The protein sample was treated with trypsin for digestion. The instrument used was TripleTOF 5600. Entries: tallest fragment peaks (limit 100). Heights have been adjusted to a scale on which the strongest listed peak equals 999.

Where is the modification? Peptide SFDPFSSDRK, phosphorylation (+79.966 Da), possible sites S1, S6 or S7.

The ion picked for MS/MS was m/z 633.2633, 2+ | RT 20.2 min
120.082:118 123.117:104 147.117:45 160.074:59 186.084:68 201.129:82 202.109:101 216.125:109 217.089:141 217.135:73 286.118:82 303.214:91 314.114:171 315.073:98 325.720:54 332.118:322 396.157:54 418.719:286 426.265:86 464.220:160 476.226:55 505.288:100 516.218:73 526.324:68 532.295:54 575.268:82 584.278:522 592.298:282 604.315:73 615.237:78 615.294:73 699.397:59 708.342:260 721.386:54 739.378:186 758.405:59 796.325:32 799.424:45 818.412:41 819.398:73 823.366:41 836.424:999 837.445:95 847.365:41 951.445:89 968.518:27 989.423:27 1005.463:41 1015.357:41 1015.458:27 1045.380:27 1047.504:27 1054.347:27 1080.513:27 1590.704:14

Evidence: y7++ at 418.719, y5 at 592.298 and y7 at 836.424. Fits S1. Does not fit S6. The modification must be on S1, not on S7, to fit y7++ at 418.719, y5 at 592.298 and y7 at 836.424. The site of modification is S1; the peptide is S[+79.9663]FDPFSSDRK.

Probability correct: 0.99
Fragment ions: [(120.082, "F immonium"), (303.214, "y2"), (315.073, "b2"), (332.118, "b3-H3PO4"), (418.719, "y7++"), (476.226, "y8++"), (575.268, "y5-NH3"), (584.278, "p-H3PO4++"), (592.298, "y5"), (739.378, "y6"), (818.412, "y7-H2O"), (819.398, "y7-NH3"), (836.424, "y7"), (951.445, "y8"), (1080.513, "y9-H2O")]